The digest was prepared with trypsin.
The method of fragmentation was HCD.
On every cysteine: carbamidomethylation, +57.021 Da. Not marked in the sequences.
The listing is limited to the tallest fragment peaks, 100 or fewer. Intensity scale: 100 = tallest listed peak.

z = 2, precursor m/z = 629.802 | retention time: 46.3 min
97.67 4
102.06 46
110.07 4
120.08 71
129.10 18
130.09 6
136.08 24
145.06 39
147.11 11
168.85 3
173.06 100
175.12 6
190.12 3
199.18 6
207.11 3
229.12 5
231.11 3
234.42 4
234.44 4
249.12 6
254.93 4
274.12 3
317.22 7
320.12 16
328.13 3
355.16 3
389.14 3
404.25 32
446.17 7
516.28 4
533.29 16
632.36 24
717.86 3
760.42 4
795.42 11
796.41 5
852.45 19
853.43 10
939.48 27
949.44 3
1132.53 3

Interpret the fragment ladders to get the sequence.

Given a precursor m/z of 629.802 and a charge of 2+, the neutral mass equals 1257.589 Da.

y-ion ladder, read starting at the C-terminus, from H2O plus a proton (19.018):
y1 147.11: +128.09 = K
y3 317.22: +170.11 = a gap that could be A + V, or G + L/I
y4 404.25: +87.03 = S
y5 533.29: +129.04 = E
y6 632.36: +99.07 = V
y7 795.42: +163.06 = Y
y8 852.45: +57.03 = G
y9 939.48: +87.03 = S
Gap from the last y ion to MH+: 319.12 = a stretch of undetermined residues

Start at 1.007 (a proton) and follow the b series from the N-terminus:
b(n) 173.06: +172.05 = a gap that could be D + G
b(n) 320.12: +147.06 = F

What the steps support is [gap 172.05]FSGYVES[gap 170.11]K; they leave the rest open.

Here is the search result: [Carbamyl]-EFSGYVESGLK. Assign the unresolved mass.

- [Carbamyl]-E: calculated 172.048, observed 172.05
- GL: calculated 170.106, observed 170.11
Calculated mass 1257.588 Da; observed 1257.589 Da.

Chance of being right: 99%
Ions assigned: 102.06: Imm-E, 120.08: Imm-F, 129.10: y1-H2O+, 130.09: y1-NH3+, 136.08: Imm-Y, 145.06: a1+, 147.11: y1+, 173.06: b1+, 229.12: VE internal, 317.22: y3+, 320.12: b2+, 389.14: b3-H2O+, 404.25: y4+, 446.17: b4-H2O+, 533.29: y5+, 632.36: y6+, 795.42: y7+, 852.45: y8+, 939.48: y9+